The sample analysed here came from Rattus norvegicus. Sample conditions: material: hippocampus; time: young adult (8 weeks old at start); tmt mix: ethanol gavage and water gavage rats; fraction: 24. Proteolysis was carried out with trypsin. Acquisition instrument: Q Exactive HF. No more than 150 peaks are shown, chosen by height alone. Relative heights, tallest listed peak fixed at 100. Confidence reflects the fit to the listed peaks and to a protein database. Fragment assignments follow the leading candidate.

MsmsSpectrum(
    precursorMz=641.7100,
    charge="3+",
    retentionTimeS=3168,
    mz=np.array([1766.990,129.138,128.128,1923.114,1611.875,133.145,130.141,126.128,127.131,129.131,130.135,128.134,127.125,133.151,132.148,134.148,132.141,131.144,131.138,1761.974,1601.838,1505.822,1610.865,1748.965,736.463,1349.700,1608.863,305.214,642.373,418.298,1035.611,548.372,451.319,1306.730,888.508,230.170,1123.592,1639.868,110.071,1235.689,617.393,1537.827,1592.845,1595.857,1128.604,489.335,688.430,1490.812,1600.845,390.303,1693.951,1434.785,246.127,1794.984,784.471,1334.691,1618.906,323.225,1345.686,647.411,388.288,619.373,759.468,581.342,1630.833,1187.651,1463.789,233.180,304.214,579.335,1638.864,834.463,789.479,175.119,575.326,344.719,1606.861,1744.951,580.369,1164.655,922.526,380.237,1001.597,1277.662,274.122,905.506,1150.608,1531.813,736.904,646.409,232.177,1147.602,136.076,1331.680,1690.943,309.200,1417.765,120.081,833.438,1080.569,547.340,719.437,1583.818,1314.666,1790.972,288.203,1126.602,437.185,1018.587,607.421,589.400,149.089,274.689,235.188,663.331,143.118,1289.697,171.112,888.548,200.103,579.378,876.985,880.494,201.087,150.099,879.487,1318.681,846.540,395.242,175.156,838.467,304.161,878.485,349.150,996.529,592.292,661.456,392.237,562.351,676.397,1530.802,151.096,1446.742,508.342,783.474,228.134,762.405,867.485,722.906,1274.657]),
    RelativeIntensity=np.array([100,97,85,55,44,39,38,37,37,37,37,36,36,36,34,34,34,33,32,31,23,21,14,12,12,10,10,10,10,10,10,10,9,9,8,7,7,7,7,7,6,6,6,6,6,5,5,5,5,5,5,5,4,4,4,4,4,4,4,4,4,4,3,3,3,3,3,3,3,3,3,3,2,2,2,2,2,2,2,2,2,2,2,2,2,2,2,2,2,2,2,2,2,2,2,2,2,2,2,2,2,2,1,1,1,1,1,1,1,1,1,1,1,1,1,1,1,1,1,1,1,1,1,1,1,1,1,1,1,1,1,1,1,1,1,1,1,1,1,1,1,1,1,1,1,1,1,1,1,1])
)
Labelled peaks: 451.319 is y(1), 736.463 is y(3), 922.526 is y(5), 1035.611 is y(6), 1164.655 is y(7), 1235.689 is y(8), 1306.730 is y(9), 1434.785 is y(10), 1505.822 is y(11), 418.298 is b(1), 489.335 is b(2), 617.393 is b(3), 688.430 is b(4), 759.468 is b(5), 888.508 is b(6), 1001.597 is b(7), 1187.651 is b(9), 736.904 is b(11)^2+, 562.351 is y(2)-H2O, 719.437 is y(3)-NH3, 834.463 is y(4)-NH3, 905.506 is y(5)-NH3, 1018.587 is y(6)-NH3, 1289.697 is y(9)-NH3, 1417.765 is y(10)-NH3, 390.303 is a(1), 589.400 is a(3), 1923.114 is parent, 305.214 is cleaved tag, 126.128 is reporter, 127.125 is reporter, 127.131 is reporter, 128.128 is reporter, 128.134 is reporter, 129.131 is reporter, 129.138 is reporter, 130.135 is reporter, 130.141 is reporter, 131.138 is reporter, 131.144 is reporter, 132.141 is reporter, 132.148 is reporter, 133.145 is reporter, 133.151 is reporter, 134.148 is reporter
Top hit: (tmtpro)-IAQAAELADREK(tmtpro)
Assignment confidence: very high, 99%
Molecular formula: C71[13C]14H145N19[15N]4O26 | Calculated mass: 1922.1082 Da | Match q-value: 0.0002 | Protein match: Microtubule-actin cross-linking factor 1 (Macf1, D3ZHV2) | Residues: 3344-3355 | Organism: Rattus norvegicus